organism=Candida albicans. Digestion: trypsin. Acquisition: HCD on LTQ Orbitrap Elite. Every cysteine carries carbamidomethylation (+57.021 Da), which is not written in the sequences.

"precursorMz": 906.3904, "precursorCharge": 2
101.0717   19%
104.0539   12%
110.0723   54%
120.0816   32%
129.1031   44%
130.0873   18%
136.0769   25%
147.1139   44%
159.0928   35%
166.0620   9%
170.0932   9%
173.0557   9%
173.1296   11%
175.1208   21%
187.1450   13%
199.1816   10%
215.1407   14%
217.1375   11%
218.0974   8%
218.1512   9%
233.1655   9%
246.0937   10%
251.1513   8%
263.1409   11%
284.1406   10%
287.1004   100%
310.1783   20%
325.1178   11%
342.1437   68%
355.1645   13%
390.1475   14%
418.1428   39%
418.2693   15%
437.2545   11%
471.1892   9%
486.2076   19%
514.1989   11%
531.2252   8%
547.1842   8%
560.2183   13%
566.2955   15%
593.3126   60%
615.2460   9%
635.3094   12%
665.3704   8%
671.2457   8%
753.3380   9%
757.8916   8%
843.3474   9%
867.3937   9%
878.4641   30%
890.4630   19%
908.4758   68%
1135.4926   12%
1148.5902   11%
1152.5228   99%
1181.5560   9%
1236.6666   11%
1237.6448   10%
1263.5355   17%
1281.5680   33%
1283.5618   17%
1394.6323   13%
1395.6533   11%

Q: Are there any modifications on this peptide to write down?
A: No modification to report.

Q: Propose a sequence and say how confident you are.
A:
1) GDNMIEPSTNCPWYK (high)

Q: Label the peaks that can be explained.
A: 147.11 [y1], 310.18 [y2], 593.31 [y4], 753.34 [y5], 867.39 [y6], 1152.52 [y9], 1281.57 [y10], 173.06 [b2], 287.10 [b3], 418.14 [b4], 531.23 [b5], 129.10 [y1-H2O], 130.09 [y1-NH3], 1135.49 [y9-NH3], 514.20 [b5-NH3], 390.15 [a4], 218.10 [internal NM-CO], 246.09 [internal NM], 284.14 [internal PW], 560.22 [internal PSTNC], 104.05 [imm M], 136.08 [imm Y], 159.09 [imm W]

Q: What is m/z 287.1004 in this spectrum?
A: Identity of m/z 287.1004: b3 - the first 3 residues (GDN), charge 1+.

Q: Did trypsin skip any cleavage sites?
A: It has none.

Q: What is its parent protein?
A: Elongation factor 1-alpha 1 (TEF1, P0CY35), residues 196 to 210.